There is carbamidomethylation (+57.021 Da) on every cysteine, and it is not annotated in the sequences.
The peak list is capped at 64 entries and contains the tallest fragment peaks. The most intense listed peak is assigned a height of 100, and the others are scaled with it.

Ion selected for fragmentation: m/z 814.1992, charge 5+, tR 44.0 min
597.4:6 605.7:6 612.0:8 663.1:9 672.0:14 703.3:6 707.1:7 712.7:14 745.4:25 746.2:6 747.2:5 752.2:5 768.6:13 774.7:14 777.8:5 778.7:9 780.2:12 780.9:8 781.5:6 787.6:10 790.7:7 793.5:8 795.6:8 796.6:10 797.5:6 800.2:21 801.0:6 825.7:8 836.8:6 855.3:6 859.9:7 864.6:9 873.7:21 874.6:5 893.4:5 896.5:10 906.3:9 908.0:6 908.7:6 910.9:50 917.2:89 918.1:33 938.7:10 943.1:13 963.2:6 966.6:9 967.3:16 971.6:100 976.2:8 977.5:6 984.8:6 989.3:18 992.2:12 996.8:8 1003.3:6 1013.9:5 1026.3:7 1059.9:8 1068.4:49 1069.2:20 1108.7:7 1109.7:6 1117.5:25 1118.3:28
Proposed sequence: LAN[Deamidated]EGFYDGLTFHRVIPGFVSQGGCPHGTGTGGPGYTIK picked at isotope +1
Probability: 25%
Other possibilities: LANEGFYDGLTFHRVIPGFVSQ[Deamidated]GGCPHGTGTGGPGYTIK picked at isotope +1 20%
Measured neutral mass: 4065.960 Da (M+1 peak)
Marked peaks for the leading candidate: y22^2 or b19^2 (1068.4) | b20^2 (1118.3) | y22^3 or b19^3 (712.7) | y14^2 (672.0) | y12 (1108.7) | y12 isotope (1109.7)

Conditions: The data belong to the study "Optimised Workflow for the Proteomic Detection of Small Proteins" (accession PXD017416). Derived from Bacillus subtilis subsp. subtilis str. 168. Sample conditions: strain: 168 trp+; material: cells (intracellular proteins); extract: Lys-C digest; method: LTQ Orbitrap Elite, CID. Fragmented using CID. MS2 resolution: low (0.5 m/z tolerance).